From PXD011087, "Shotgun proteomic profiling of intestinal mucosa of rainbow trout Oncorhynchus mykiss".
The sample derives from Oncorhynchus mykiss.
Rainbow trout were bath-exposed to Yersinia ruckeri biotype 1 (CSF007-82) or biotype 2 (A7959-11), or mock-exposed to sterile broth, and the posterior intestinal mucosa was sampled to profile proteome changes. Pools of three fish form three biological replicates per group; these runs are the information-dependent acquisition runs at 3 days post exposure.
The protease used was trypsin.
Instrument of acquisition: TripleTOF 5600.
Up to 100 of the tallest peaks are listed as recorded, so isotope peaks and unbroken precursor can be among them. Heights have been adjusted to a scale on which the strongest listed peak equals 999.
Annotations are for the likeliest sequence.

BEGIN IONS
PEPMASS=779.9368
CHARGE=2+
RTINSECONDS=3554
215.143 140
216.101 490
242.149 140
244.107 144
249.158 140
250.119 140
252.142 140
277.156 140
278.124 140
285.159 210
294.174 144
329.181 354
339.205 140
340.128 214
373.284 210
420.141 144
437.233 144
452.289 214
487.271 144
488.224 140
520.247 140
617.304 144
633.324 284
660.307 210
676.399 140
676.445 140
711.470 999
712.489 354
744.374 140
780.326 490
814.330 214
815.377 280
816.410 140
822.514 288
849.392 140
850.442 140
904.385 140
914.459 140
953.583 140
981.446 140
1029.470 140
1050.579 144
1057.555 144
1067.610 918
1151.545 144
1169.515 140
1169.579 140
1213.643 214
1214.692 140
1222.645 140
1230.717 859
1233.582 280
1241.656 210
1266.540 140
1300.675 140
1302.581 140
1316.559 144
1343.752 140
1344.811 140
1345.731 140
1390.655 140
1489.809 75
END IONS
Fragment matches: 373.28 y3 +LLK; 711.47 y6 +PIQ; 953.58 y8 +NQ; 1067.61 y9 +N; 1343.75 y11 +LY; 216.10 b2 +NT; 329.18 b3 +L; 822.51 y7-NH3; 1050.58 y9-NH3; 1213.64 y10-NH3; 1169.58 b10-NH3
Likeliest peptide: NTLYNNQPIQLLK
Match probability: 99%
Formula: C70H115N19O21
Calculated mass: 1557.8515 Da
Mass error: +4.8 ppm
Share of listed intensity explained: 30%
Bonds covered: 6 of 12
Order not shown by the fragments: N1-T2, N6-Q7, P8-Q10, L11-K13